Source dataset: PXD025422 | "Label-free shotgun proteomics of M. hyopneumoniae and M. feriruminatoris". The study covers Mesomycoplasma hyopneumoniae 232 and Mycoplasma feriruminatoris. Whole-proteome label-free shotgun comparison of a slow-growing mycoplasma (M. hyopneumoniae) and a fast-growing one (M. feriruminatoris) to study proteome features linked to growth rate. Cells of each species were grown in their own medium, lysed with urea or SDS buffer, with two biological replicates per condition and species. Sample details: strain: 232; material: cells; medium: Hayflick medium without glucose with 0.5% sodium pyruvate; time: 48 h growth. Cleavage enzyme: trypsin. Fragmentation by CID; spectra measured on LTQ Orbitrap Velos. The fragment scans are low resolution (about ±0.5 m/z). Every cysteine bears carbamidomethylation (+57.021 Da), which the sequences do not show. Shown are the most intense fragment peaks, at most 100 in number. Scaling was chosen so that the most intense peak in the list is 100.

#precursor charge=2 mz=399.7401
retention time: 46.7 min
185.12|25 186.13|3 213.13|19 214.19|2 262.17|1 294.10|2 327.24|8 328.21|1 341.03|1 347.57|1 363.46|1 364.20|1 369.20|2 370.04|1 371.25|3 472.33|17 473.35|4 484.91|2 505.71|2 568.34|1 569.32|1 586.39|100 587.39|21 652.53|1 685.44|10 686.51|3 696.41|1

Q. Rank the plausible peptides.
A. IVNPLDK, confident

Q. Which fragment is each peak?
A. 185.12 a2, 213.13 b2, 262.17 y2, 327.24 b3, 472.33 y4, 473.35 y4 iso1, 586.39 y5, 587.39 y5 iso1, 685.44 y6, 686.51 y6 iso1